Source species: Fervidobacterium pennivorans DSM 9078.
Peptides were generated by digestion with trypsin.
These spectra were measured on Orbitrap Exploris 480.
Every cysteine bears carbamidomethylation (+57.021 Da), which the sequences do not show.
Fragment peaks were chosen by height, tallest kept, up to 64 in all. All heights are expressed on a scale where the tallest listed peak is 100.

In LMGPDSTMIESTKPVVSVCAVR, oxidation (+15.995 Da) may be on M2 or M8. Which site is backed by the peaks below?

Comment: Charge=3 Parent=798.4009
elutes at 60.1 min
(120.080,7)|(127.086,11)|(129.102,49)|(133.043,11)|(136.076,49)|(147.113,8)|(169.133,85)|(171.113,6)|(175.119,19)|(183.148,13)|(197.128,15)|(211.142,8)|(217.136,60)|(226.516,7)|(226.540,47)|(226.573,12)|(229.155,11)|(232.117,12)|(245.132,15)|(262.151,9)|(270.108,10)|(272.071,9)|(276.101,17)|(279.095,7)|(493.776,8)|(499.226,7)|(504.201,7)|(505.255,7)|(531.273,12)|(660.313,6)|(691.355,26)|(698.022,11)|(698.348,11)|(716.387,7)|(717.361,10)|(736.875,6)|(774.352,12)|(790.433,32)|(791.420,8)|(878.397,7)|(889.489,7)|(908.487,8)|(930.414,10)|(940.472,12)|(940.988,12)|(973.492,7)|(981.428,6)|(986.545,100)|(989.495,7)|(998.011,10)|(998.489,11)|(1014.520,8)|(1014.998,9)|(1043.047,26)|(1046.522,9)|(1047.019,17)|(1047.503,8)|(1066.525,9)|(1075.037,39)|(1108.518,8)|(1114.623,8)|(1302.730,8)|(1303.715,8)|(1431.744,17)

The modification sits at M8, so the peptide is LMGPDSTM[Oxidation]IESTKPVVSVCAVR. When tested against b2 at 245.132, y17(2+) at 940.472 and y20(2+) at 1075.037, the placement at M8 holds and the placement at M2 does not.

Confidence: confident
Annotation: 175.119 -> y1 +R, 505.255 -> y4 +CAV, 691.355 -> y6 +SV, 790.433 -> y7 +V, 889.489 -> y8 +V, 986.545 -> y9 +P, 493.776 -> y9(2+), 1114.623 -> y10 +K, 1302.730 -> y12 +ST, 1431.744 -> y13 +E, 716.387 -> y13(2+), 940.472 -> y17(2+), 998.011 -> y18(2+) +D, 1046.522 -> y19(2+) +P, 698.022 -> y19(3+), 1075.037 -> y20(2+) +G, 245.132 -> b2 +LM, 908.487 -> y17-CH4SO(2+), 989.495 -> y18-NH3(2+), 1014.520 -> y19-CH4SO(2+), 1066.525 -> y20-NH3(2+), 217.136 -> a2, 270.108 -> int(GPD), 133.043 -> Imm-C(cam), 1047.019 -> y19(2+) iso1